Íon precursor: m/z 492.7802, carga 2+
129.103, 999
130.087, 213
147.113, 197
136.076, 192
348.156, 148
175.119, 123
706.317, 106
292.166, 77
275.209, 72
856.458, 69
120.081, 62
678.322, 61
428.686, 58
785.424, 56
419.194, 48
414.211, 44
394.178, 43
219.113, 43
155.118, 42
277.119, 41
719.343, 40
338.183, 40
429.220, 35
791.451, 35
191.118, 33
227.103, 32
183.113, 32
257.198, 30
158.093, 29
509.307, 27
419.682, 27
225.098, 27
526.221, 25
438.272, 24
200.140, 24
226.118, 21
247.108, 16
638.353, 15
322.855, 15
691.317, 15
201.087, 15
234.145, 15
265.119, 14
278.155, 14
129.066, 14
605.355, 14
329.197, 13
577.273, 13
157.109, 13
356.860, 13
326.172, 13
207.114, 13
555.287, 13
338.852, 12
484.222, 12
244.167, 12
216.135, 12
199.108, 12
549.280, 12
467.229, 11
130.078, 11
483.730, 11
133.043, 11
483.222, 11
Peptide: KAFEAYKK 99%
Modifications: none | Calculated monoisotopic mass: 983.5440 Da | Error: +1.9 ppm | Explained intensity: 63% | Bond coverage: 7 of 7 | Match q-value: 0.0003 | From protein: Conserved domain protein (TDE_1919, Q73LE6) | Position in protein: 495-502 | Measured neutral mass: 983.546 Da
Fragment matches:
129.103, 999 y1-H2O
130.087, 213 y1-NH3
147.113, 197 y1
136.076, 192 immonium Y
348.156, 148 int AFE
175.119, 123 n/a
706.317, 106 n/a
292.166, 77 n/a
275.209, 72 y2
856.458, 69 y7
120.081, 62 immonium F
678.322, 61 n/a
428.686, 58 n/a
785.424, 56 y6
419.194, 48 int AFEA
414.211, 44 n/a
394.178, 43 n/a
219.113, 43 n/a
155.118, 42 n/a
277.119, 41 n/a
719.343, 40 n/a
338.183, 40 n/a
429.220, 35 n/a
791.451, 35 n/a
191.118, 33 n/a
227.103, 32 n/a
183.113, 32 b2-NH3
257.198, 30 y2-H2O
158.093, 29 n/a
509.307, 27 y4
419.682, 27 n/a
225.098, 27 n/a
526.221, 25 n/a
438.272, 24 y3
200.140, 24 b2
226.118, 21 n/a
247.108, 16 n/a
638.353, 15 y5
322.855, 15 n/a
691.317, 15 n/a
201.087, 15 n/a
234.145, 15 n/a
265.119, 14 n/a
278.155, 14 n/a
129.066, 14 n/a
605.355, 14 n/a
329.197, 13 b3-H2O
577.273, 13 n/a
157.109, 13 n/a
356.860, 13 n/a
326.172, 13 n/a
207.114, 13 n/a
555.287, 13 n/a
338.852, 12 n/a
484.222, 12 n/a
244.167, 12 n/a
216.135, 12 n/a
199.108, 12 n/a
549.280, 12 n/a
467.229, 11 n/a
130.078, 11 n/a
483.730, 11 n/a
133.043, 11 n/a
483.222, 11 n/a

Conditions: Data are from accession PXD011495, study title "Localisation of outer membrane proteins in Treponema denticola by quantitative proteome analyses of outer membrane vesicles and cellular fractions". The sample originates from Treponema denticola ATCC 35405. Experimental condition: strain: ATCC 35405. Digestion was done with trypsin. MS/MS acquired on Q Exactive.